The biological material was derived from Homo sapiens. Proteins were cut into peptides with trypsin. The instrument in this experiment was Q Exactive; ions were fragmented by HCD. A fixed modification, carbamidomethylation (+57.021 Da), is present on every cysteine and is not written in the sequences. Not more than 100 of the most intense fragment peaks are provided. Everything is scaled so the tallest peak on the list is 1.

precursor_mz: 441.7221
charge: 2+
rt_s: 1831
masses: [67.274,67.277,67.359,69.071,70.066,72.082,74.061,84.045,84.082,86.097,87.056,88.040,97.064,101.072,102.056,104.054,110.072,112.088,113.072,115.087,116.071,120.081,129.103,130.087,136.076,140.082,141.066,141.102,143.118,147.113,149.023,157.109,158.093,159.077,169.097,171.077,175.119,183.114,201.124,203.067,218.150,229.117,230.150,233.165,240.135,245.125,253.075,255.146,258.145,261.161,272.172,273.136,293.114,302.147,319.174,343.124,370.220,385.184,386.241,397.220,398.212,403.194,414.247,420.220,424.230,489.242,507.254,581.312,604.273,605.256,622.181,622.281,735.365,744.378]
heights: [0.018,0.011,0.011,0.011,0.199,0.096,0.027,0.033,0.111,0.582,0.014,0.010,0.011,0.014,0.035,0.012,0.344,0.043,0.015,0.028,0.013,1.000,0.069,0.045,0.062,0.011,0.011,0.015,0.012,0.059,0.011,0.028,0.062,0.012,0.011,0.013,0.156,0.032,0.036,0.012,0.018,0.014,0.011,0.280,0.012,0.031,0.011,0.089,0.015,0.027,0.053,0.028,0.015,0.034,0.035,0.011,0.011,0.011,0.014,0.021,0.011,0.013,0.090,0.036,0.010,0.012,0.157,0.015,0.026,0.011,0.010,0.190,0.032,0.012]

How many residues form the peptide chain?
8 residues.

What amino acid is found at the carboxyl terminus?
Residue: arginine (R).

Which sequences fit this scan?
1. FLDSTGSR (confidence 0.99)

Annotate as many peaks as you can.
* 74.06 = imm. T
* 86.10 = imm. L/I
* 88.04 = imm. D
* 112.09 = imm. R-NH3
* 120.08 = imm. F
* 141.07 = int TG-H2O
* 157.11 = y1-H2O
* 158.09 = y1-NH3
* 159.08 = int TG
* 175.12 = y1
* 201.12 = int LD-CO
* 203.07 = int DS
* 229.12 = int LD
* 233.17 = a2
* 245.13 = y2-NH3
* 261.16 = b2
* 302.15 = y3-NH3
* 319.17 = y3
* 403.19 = y4-NH3
* 420.22 = y4
* 489.24 = y5-H2O
* 507.25 = y5
* 604.27 = y6-H2O
* 605.26 = y6-NH3
* 622.28 = y6
* 735.37 = y7

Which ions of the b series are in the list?
b2.

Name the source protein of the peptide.
eIF5-mimic protein 1 (BZW2, Q9Y6E2), residues 51 to 58.